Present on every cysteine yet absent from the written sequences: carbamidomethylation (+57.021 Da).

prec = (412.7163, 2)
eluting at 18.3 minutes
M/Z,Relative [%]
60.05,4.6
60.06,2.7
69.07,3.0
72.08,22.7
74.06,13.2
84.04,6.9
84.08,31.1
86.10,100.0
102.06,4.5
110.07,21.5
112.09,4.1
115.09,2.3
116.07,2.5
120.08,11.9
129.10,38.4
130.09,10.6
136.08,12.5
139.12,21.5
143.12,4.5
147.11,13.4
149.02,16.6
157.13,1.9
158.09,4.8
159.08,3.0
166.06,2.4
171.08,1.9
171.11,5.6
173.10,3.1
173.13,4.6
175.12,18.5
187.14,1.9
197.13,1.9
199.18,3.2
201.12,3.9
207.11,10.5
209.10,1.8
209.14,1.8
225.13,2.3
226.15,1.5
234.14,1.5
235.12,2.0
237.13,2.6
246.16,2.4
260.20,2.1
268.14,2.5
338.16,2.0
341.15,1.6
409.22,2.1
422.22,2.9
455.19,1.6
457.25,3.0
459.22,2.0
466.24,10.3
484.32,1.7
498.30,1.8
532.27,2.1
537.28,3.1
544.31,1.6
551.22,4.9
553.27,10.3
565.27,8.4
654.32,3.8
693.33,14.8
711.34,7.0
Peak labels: 60.05 Imm-S; 74.06 Imm-T; 86.10 Imm-L/I; 112.09 Imm-R-NH3; 136.08 Imm-Y; 143.12 a2; 158.09 y1-NH3; 171.11 b2; 175.12 y1; 246.16 y2; 409.22 y3; 466.24 y4; 553.27 y5; 654.32 y6; 693.33 y7-H2O; 711.34 y7
Sequences that fit:
1. LGTSGYAR, probability 0.99
Chemical formula: C35H57N11O12; Matched intensity: 42%; Bond coverage: 7 of 7; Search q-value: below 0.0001; Protein match: Transmembrane protein 33 (G4VEZ9); Measured neutral mass: 823.418 Da; Residues the ladder does not order: none

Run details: The sample under study is from Schistosoma mansoni. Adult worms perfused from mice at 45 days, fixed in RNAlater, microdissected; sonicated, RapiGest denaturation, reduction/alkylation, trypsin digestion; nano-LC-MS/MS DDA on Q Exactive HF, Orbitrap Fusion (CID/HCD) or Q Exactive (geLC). Sample details: material: male head; time: adult, 45 days after mouse infection; sex: male. Proteins were subjected to digestion with trypsin.